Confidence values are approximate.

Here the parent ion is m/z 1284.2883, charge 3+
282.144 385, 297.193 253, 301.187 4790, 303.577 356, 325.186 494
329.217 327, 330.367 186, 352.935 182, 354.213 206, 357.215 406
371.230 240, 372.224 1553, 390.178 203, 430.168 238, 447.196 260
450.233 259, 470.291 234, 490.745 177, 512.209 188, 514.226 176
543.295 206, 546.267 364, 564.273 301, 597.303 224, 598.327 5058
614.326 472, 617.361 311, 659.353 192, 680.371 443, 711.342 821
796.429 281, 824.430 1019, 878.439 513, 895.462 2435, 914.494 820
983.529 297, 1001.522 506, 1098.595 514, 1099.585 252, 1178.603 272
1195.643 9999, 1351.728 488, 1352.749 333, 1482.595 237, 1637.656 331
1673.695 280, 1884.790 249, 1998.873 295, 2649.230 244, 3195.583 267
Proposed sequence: VSGILFNDEM[Oxidation]DDFSSPNIINQFGVPPSPANFIAPGK
Conf.: 0.90
Elemental formula: C174H260N42O55S; Theoretical neutral mass: 3849.8560 Da; Bonds covered: 12 of 35; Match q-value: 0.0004; Protein match: Glutathione hydrolase (GGT1, G3N2D8); Residues: 411-446; Organism: Bos taurus; Precursor neutral mass: 3849.843 Da
What each peak is: y12 = 1195.643, y12(2+) = 598.327, y3 = 301.187, y4 = 372.224, y9 = 914.494, y11 = 1098.595, y10 = 1001.522, int(PNI) = 325.186, y14 = 1351.728, int(PANFIA) = 614.326, int(PNIINQ) = 680.371, b4 = 357.215, int(PPS) = 282.144, a4 = 329.217, b6 = 617.361, int(PPSPAN) = 564.273, y10-H2O = 983.529, b15 = 1673.695, y12-NH3 = 1178.603, int(NQFG) = 447.196, int(PPSPA) = 450.233, b17 = 1884.790, int(SGIL) = 371.230, b13-NH3 = 1482.595, b5 = 470.291, y4-H2O = 354.213, int(PANFI) = 543.295, int(NQF) = 390.178

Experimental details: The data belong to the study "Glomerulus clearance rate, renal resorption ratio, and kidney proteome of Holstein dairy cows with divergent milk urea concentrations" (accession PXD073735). The sample under study is from Bos taurus. The sample: strain: German Holstein; material: kidney cortex and medulla; medium: total mixed ration, 15% crude protein. Protease: trypsin. Data acquired on Q Exactive HF.